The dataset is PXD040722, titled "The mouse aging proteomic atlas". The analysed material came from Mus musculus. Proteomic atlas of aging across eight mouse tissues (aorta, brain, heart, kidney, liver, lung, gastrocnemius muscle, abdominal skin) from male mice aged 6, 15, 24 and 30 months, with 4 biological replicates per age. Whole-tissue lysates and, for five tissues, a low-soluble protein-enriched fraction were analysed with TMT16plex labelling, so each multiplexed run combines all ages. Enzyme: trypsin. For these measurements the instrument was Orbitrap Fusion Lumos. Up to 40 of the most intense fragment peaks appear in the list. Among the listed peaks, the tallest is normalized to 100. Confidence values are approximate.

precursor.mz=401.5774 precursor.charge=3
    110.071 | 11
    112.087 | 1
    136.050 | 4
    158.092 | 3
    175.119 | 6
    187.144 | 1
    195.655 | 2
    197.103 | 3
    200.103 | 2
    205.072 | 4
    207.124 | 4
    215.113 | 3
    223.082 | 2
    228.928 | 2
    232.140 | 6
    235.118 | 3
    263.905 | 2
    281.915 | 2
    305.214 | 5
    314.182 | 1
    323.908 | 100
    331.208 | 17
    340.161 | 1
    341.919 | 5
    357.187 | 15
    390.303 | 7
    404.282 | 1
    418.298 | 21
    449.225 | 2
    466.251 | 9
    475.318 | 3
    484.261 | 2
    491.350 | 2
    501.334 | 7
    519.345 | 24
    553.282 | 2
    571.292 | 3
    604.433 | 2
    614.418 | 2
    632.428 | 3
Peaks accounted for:
* 175.119 = y1 +R
* 232.140 = y2 +G
* 331.208 = y3 +V
* 484.261 = y4 +H[Oxidation]
* 571.292 = y5 +S
* 418.298 = b1 +[TMTpro]-I
* 519.345 = b2 +T
* 632.428 = b3 +I
* 158.092 = y1-NH3
* 215.113 = y2-NH3
* 314.182 = y3-NH3
* 466.251 = y4-H2O
* 553.282 = y5-H2O
* 501.334 = b2-H2O
* 614.418 = b3-H2O
* 390.303 = a1
* 491.350 = a2
* 604.433 = a3
* 340.161 = int(SH[Oxidation]V)
* 110.071 = imm H
* 112.087 = imm R-NH3
* 305.214 = whole tag
Interpretation: [TMTpro]-ITISH[Oxidation]VGR
Confidence in the match: good
Modified residues: a TMTpro tag on the N-terminus and oxidation on H5 | Chemical formula: C46[13C]7H92N14[15N]2O15 | Matched intensity: 47% | Bonds covered: 7 of 7 | Protein match: Myosin-binding protein C, fast-type (Mybpc2, Q5XKE0) | Protein positions: 479-486 | Organism: Mus musculus | Order not shown by the fragments: none